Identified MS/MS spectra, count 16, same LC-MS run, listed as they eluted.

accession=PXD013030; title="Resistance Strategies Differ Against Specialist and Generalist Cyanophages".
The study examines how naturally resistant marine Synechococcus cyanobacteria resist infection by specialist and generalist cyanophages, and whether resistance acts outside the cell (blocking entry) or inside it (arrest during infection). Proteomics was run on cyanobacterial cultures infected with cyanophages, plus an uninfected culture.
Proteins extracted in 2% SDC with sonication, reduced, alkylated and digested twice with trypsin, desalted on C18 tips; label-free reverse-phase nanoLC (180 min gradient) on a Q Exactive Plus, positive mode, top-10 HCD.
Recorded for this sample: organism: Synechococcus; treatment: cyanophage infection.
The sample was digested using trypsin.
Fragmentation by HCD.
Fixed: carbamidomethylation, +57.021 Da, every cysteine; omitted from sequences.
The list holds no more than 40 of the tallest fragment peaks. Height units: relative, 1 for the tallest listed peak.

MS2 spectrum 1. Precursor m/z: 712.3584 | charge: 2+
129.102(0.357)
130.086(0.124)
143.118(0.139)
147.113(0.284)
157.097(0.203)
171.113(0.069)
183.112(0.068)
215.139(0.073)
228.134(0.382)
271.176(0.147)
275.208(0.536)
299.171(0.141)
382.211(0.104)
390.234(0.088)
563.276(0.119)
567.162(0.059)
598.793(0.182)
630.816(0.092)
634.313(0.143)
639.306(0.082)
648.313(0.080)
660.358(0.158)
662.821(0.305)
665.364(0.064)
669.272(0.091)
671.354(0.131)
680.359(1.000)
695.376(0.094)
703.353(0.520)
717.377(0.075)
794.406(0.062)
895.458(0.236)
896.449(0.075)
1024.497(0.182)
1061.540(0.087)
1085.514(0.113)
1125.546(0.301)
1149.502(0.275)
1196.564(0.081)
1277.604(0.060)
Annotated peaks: y1 (147.11); y2 (275.21); y3 (390.23); y5 (665.36); y6 (794.41); y7 (895.46); y8 (1024.50); y9 (1125.55); y9^2 (563.28); y10^2 (598.79); y11^2 (634.31); y12^2 (662.82); b2 (157.10); b3 (228.13); b4 (299.17); b11 (1149.50); b12 (1277.60); b12^2 (639.31); y1-NH3 (130.09); y9-CH4SO (1061.54); b5-H2O (382.21); b11-CH4SO (1085.51); a2 (129.10); a4 (271.18); parent-CH4SO^2 (680.36); parent-H2O^2 (703.35)
Peptide candidates:
#1 VGAATETEM(+15.99)KDKK: 99%
Molecular formula: C58H102N16O23S

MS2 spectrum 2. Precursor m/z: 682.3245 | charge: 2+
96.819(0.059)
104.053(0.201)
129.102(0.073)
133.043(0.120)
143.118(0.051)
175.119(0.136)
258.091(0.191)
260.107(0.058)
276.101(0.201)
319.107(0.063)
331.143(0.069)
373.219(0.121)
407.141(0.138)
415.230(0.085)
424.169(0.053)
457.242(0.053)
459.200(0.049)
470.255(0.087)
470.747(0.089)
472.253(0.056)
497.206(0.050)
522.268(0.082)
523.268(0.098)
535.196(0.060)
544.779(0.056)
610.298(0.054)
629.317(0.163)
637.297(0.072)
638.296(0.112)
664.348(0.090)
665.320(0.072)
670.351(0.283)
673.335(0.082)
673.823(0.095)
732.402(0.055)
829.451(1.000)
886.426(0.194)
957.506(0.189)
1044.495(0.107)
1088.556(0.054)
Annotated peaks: y1 (175.12); y3 (373.22); y7 (732.40); y8 (829.45); y8^2 (415.23); y9 (957.51); y10 (1088.56); y10^2 (544.78); y11^2 (610.30); b3 (276.10); b4 (407.14); b5 (535.20); y9-H2O^2 (470.26); y9-NH3^2 (470.75); b3-H2O (258.09); internal MQ (260.11); internal PSSGK (457.24); imm. M (104.05)
Peptide candidates:
#1 GSMMQPSSGKPTR: 99%
Molecular formula: C54H94N18O19S2

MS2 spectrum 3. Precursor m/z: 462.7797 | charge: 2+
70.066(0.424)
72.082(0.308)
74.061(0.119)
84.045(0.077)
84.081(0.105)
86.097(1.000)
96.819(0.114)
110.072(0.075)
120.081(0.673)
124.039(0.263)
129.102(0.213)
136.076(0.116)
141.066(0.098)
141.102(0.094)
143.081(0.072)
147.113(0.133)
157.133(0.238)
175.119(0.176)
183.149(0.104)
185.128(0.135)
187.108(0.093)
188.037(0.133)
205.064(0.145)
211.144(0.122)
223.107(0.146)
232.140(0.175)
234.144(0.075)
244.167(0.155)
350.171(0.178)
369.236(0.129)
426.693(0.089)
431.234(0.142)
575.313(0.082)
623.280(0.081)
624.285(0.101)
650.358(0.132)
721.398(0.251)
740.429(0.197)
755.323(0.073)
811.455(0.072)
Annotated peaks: y1 (147.11); y6 (740.43); y7 (811.46); b2 (185.13); y1-H2O (129.10); a2 (157.13); imm. T (74.06); imm. E-H2O (84.05); imm. K-NH3 (84.08); imm. L/I (86.10); imm. H (110.07)
Peptide candidates:
#1 IATELHLK: 90%
Molecular formula: C42H73N11O12

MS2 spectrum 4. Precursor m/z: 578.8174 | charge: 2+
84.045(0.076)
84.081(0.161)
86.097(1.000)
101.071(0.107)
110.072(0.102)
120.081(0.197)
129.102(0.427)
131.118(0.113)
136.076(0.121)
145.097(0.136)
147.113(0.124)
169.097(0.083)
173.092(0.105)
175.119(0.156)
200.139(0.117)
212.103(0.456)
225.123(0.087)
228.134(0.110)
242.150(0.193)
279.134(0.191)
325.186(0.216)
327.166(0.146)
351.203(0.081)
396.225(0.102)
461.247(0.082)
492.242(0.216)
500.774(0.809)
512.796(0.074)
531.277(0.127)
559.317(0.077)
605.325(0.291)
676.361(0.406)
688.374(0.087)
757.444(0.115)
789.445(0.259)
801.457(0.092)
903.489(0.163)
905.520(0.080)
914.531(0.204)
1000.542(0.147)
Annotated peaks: y1 (175.12); y4 (492.24); y5 (605.33); y6 (676.36); y7 (789.45); y8 (903.49); y9 (1000.54); y9^2 (500.77); a2 (129.10); internal NL-CO (200.14); internal PN (212.10); internal NL (228.13); internal PNL (325.19); internal PNLA (396.23); imm. E-H2O (84.05); imm. L/I (86.10)
Peptide candidates:
#1 GVPNLALTSER: 99%
Molecular formula: C49H85N15O17

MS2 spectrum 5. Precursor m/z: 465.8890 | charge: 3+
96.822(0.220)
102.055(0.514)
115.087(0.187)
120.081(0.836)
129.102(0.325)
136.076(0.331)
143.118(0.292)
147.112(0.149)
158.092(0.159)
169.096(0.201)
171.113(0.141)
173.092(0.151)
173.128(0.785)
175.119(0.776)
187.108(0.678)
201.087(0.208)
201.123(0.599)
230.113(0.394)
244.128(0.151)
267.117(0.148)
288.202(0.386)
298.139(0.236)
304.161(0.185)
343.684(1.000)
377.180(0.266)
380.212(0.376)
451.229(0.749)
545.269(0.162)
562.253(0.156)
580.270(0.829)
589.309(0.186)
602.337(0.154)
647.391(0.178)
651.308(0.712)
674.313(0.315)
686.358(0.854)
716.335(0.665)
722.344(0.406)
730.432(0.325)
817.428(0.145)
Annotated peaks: y1 (175.12); y2 (304.16); y3 (451.23); y4 (580.27); y5 (651.31); y6 (722.34); b2 (230.11); b3 (377.18); b5 (545.27); b6 (674.31); y1-NH3 (158.09); internal PAE (298.14); imm. E (102.06); imm. F (120.08)
Peptide candidates:
#1 TQFPAEAAEFER: 99%
Molecular formula: C62H90N16O21

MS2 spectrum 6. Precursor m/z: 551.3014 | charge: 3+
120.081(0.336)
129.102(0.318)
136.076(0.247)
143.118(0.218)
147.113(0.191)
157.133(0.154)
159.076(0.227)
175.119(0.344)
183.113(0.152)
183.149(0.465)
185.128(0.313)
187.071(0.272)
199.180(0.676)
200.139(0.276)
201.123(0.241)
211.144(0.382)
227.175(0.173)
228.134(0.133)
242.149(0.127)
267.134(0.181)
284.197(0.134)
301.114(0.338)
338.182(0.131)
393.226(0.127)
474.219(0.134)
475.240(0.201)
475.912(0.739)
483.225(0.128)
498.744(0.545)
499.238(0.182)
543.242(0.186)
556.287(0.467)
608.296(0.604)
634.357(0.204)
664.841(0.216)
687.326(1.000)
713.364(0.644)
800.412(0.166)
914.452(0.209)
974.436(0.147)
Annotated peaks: y1 (175.12); y2 (338.18); y3 (475.24); y7 (974.44); y9^2 (608.30); y10^2 (664.84); y11^2 (713.36); y11^3 (475.91); b2 (227.18); y8-NH3^2 (543.24); a2 (199.18); imm. Y (136.08)
Peptide candidates:
#1 LIPLLQQQQDHYR: 99%
Molecular formula: C74H118N22O21

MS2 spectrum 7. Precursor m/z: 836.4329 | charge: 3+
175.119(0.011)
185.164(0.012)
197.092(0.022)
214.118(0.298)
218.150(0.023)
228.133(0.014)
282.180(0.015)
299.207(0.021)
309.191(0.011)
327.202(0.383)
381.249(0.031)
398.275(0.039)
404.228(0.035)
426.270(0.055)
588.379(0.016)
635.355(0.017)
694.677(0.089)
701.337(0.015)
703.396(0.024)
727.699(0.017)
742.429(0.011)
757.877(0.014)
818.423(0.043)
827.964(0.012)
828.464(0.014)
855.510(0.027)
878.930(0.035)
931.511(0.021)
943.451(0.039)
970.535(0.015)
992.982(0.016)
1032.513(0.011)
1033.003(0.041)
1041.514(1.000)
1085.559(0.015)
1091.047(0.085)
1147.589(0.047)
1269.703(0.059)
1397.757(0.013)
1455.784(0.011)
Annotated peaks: y1 (175.12); y12^2 (701.34); y13^2 (757.88); y15^2 (878.93); y16^2 (943.45); y17^2 (992.98); y18^2 (1041.51); y19^2 (1091.05); y19^3 (727.70); y20^2 (1147.59); b2 (214.12); b3 (327.20); b4 (426.27); y18-H2O^2 (1032.51); y18-NH3^2 (1033.00); b2-NH3 (197.09); b3-H2O (309.19); a3 (299.21); a4 (398.28); internal NL (228.13)
Peptide candidates:
#1 VNLVPVENQLSSGQPVEEEQRR: 90%
Molecular formula: C105H175N33O38

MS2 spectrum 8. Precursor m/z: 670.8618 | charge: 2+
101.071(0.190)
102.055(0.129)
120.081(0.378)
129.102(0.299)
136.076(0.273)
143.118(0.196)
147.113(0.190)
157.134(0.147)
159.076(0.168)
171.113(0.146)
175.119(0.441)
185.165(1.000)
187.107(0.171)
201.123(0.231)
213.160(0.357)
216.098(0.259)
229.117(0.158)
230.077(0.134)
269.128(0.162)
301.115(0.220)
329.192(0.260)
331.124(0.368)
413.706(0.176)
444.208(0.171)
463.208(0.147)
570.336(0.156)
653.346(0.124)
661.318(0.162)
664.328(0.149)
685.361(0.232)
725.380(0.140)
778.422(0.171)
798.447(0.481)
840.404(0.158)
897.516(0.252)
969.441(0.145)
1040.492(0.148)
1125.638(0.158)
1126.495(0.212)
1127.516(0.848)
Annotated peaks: y1 (175.12); y3 (329.19); y5 (570.34); y6 (685.36); y7 (798.45); y8 (897.52); b2 (216.10); b3 (331.12); b4 (444.21); imm. Q (101.07)
Peptide candidates:
#1 SQDLVIDLQPGR: 99%
Molecular formula: C57H97N17O20

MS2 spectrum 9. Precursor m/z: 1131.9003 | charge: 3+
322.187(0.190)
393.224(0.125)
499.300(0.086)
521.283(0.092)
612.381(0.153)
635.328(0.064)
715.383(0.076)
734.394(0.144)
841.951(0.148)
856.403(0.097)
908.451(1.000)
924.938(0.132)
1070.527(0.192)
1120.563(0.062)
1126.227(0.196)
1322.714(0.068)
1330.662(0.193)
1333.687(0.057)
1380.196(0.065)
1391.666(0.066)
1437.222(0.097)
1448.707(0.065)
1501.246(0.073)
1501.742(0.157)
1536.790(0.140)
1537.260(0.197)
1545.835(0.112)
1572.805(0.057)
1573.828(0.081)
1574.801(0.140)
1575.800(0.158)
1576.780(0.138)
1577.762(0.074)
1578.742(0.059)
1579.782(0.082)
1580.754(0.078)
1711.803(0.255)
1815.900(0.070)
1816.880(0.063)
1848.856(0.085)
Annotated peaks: y5 (499.30); y6 (612.38); y16 (1711.80); y16^2 (856.40); y17 (1848.86); y17^2 (924.94); y25^2 (1330.66); y26^2 (1380.20); y27^2 (1437.22); y28^2 (1501.25); y30^3 (1070.53); b3 (322.19); b4 (393.22); b5 (521.28); b6 (635.33); b7 (734.39); b13 (1333.69); b15 (1545.84); b16^2 (841.95); b26^2 (1391.67); b14-NH3^2 (715.38); parent-NH3^3 (1126.23); y28^2 iso1 (1501.74)
Peptide candidates:
#1 ALHAQNVSENAVVLVHPTCGPTQQDDIPGAVR: 90%
Molecular formula: C144H233N45O48S

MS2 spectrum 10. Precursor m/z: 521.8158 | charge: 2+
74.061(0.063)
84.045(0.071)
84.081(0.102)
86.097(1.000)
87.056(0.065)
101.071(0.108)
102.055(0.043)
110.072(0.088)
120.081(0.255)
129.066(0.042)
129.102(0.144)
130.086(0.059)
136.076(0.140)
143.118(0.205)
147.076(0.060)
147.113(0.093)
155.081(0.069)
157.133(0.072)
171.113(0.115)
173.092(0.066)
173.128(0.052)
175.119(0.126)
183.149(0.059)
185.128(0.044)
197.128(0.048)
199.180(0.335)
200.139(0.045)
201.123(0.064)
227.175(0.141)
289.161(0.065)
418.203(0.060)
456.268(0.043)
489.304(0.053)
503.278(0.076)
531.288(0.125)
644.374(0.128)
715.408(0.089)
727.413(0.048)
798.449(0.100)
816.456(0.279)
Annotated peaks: y1 (175.12); y2 (289.16); y3 (418.20); y4 (531.29); y5 (644.37); y6 (715.41); y7 (816.46); b2 (227.18); y7-H2O (798.45); y8-H2O^2 (456.27); a2 (199.18); internal TA-H2O (155.08); internal AL-CO (157.13); internal TA (173.09); internal AL (185.13); imm. T (74.06); imm. E-H2O (84.05); imm. L/I (86.10); imm. N (87.06); imm. E (102.06)
Peptide candidates:
#1 LLTALLENR: 99%
Molecular formula: C46H83N13O14

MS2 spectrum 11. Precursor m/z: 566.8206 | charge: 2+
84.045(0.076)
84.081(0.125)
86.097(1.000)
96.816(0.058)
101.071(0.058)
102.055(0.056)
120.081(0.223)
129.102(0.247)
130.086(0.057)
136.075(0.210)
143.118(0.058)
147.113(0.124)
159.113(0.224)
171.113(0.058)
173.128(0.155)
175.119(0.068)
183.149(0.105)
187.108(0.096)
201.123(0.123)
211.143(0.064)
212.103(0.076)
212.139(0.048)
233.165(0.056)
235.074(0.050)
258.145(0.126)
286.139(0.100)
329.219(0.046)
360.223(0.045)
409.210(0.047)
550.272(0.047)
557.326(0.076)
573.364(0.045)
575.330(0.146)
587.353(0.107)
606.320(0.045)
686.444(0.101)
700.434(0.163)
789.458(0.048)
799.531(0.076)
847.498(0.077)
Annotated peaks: y1 (147.11); y3 (360.22); y5 (587.35); y6 (700.43); y7 (847.50); b3 (286.14); y1-H2O (129.10); y1-NH3 (130.09); a3 (258.15); imm. K-NH3 (84.08); imm. L/I (86.10); imm. F (120.08)
Peptide candidates:
#1 GDLFLNLNVK: 99%
Molecular formula: C52H85N13O15

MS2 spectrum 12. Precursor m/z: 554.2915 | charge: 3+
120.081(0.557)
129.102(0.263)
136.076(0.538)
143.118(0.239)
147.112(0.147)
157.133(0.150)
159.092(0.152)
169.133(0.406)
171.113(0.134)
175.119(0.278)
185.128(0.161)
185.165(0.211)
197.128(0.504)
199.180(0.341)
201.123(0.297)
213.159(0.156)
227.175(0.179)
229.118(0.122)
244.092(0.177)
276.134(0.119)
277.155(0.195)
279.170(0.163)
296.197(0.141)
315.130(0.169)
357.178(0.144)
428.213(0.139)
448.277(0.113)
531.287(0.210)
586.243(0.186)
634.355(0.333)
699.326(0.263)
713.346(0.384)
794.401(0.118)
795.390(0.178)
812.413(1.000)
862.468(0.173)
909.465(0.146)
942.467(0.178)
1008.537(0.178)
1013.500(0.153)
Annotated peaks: y1 (147.11); y4 (448.28); y5 (634.36); y7 (862.47); b3 (315.13); b4 (428.21); y1-H2O (129.10); imm. W (159.09)
Peptide candidates:
#1 ADQIVSNADIWSTLK: 90%
Molecular formula: C73H117N19O25

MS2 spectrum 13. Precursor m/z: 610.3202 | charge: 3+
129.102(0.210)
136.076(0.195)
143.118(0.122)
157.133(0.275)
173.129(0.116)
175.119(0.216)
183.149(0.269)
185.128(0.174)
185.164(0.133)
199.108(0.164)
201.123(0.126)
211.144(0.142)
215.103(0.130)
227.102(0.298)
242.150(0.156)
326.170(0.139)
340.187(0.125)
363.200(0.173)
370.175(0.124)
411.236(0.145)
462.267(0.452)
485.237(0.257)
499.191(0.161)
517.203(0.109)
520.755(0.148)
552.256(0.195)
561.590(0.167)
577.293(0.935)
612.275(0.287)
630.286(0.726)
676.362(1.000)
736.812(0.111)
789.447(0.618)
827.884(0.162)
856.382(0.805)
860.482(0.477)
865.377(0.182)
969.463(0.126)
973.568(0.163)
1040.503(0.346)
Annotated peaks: y1 (175.12); y3 (363.20); y4 (462.27); y5 (577.29); y6 (676.36); y7 (789.45); y8 (860.48); y9 (973.57); b4 (517.20); b5 (630.29); b7 (856.38); b8 (969.46); b8^2 (485.24); b9 (1040.50); b9^2 (520.76); b4-H2O (499.19); b5-H2O (612.28); internal LA-CO (157.13); internal IP-CO (183.15); internal LA (185.13); internal PE-CO (199.11); internal IP (211.14); internal VD (215.10); internal PE (227.10); internal IPE (340.19); imm. Y (136.08)
Peptide candidates:
#1 HDYTIPELALVDVSTR: 99%
Molecular formula: C81H129N21O27

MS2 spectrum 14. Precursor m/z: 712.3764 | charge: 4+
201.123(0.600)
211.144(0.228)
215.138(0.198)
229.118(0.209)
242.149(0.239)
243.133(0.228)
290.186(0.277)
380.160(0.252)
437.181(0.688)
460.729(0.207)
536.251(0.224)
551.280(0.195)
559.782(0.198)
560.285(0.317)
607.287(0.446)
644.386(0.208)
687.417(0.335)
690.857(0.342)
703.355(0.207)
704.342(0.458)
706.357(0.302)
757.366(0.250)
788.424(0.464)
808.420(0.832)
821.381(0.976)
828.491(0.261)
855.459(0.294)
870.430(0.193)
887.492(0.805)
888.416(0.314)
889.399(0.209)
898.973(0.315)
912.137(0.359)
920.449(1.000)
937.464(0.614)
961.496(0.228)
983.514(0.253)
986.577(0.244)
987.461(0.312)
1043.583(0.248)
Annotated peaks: y4 (551.28); y7 (808.42); y8 (937.46); b3 (242.15); b8 (855.46); b10 (983.51); b17^2 (898.97); y10-H2O^2 (560.29)
Peptide candidates:
#1 IGALKEDQAGLEQKVESLEGSLQEFK: 90%
Molecular formula: C124H204N32O44

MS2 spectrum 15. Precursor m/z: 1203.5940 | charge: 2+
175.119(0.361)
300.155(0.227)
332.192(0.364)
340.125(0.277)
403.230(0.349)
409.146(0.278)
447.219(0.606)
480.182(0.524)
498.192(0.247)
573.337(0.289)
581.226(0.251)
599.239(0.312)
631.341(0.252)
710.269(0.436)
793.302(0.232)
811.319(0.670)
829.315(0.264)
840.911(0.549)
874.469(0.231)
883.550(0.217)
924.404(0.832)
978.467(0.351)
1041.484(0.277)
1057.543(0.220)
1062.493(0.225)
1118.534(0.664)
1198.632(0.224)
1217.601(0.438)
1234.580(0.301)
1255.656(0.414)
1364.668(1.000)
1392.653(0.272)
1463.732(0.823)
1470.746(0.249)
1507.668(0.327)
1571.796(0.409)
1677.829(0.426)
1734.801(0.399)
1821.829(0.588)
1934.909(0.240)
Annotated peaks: y1 (175.12); y10 (1062.49); y12 (1234.58); y14 (1392.65); y15 (1507.67); y18 (1734.80); y19 (1821.83); y20 (1934.91); b14-H2O (1255.66)
Peptide candidates:
#1 TSVALLSGGLDSATAAAMALEEGDR: 90%
Molecular formula: C99H168N28O39S

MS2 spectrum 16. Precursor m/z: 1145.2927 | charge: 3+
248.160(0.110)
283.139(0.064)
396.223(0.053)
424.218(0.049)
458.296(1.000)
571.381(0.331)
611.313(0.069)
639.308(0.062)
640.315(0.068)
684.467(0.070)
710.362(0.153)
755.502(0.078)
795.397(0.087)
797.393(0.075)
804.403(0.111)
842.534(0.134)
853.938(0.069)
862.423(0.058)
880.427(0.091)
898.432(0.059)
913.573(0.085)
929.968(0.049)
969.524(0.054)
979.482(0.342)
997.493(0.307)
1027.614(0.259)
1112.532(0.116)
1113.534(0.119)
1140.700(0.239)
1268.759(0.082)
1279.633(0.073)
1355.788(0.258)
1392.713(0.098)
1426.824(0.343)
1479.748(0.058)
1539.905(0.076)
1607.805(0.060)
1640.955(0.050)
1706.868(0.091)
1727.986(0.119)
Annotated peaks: y2 (248.16); y4 (458.30); y5 (571.38); y6 (684.47); y7 (755.50); y8 (842.53); y9 (913.57); y10 (1027.61); y11 (1140.70); y12 (1268.76); y13 (1355.79); y14 (1426.82); y15 (1539.91); y16 (1640.96); y17 (1727.99); b6 (639.31); b9 (898.43); b10 (997.49); b13 (1279.63); b13^2 (640.32); b14 (1392.71); b15 (1479.75); b17 (1607.81); b17^2 (804.40); b18 (1706.87); b18^2 (853.94); b10-H2O (979.48); b17-H2O^2 (795.40); a6 (611.31); internal PNA (283.14); internal PNAL (396.22)
Peptide candidates:
#1 SVDSHLASTVPNALSGAVSTIASQLNASAILPLTK: 99%
Molecular formula: C149H253N41O51